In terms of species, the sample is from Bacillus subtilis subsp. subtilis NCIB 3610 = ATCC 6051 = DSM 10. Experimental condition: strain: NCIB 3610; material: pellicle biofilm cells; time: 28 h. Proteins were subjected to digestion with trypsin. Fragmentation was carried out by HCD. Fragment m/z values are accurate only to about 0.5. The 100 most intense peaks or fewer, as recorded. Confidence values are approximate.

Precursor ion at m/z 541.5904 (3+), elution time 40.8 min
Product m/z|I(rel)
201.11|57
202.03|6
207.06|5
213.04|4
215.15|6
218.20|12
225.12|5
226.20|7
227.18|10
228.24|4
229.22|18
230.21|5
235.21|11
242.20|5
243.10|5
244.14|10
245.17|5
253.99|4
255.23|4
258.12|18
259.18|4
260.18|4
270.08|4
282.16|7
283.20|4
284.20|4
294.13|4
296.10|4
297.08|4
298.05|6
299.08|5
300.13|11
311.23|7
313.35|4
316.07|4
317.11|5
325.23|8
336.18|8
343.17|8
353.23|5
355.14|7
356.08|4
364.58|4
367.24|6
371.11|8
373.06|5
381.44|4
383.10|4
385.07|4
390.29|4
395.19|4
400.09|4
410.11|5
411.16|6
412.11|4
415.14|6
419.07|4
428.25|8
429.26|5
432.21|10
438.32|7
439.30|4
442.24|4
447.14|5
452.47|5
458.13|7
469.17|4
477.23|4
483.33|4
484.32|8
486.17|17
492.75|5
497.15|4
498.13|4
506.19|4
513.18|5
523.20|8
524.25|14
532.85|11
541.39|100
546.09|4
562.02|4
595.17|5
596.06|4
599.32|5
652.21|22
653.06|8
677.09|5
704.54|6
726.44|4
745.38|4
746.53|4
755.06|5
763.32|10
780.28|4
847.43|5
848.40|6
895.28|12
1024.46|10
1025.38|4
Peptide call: DIADAIEDQGYDVAK
Probability correct: 99%
Modifications: none | Error: +1.4 ppm | Protein: Copper chaperone CopZ (copZ, O32221) | Measured neutral mass: 1621.749 Da
What each peak is:
a2	201.11
y2	218.20
b2	229.22
b3-H2O	282.16
y3	317.11
b4	415.14
y4	432.21
b5 or b9++	486.17
y5	595.17
b6	599.32
y6	652.21
y6 iso1	653.06
y7	780.28
y8	895.28
y9	1024.46
y9 iso1	1025.38